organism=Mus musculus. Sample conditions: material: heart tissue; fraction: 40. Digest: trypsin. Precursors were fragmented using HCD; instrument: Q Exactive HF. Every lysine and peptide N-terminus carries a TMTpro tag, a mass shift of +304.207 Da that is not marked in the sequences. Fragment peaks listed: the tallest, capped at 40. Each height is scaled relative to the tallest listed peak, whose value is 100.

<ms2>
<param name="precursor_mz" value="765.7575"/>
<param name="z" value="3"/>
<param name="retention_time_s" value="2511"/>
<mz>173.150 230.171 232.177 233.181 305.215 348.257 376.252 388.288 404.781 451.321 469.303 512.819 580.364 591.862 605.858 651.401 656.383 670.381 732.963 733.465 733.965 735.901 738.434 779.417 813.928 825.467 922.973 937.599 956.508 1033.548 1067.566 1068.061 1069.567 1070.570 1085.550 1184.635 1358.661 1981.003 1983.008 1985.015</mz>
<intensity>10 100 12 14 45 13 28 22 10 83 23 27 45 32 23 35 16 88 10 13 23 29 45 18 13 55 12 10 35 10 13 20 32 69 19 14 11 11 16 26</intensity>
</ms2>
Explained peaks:
mz,ion
451.321,y1
580.364,y2
651.401,y3
738.434,y4
825.467,y5
956.508,y6
1085.550,y7
1358.661,y9
376.252,b1
404.781,b2^2+
937.599,b3
469.303,b3^2+
512.819,b4^2+
605.858,b5^2+
670.381,b6^2+
735.901,b7^2+
779.417,b8^2+
922.973,b11^2+
813.928,b9-18^2+
348.257,a1
305.215,tag ion
Putative peptide: AKESWEMSSAEK
Probability: 99%
Other candidates: none found
PTMs: only the fixed ones
Theoretical neutral mass: 2294.2398 Da
Mass error: +4.7 ppm
Precursor neutral mass: 2294.251 Da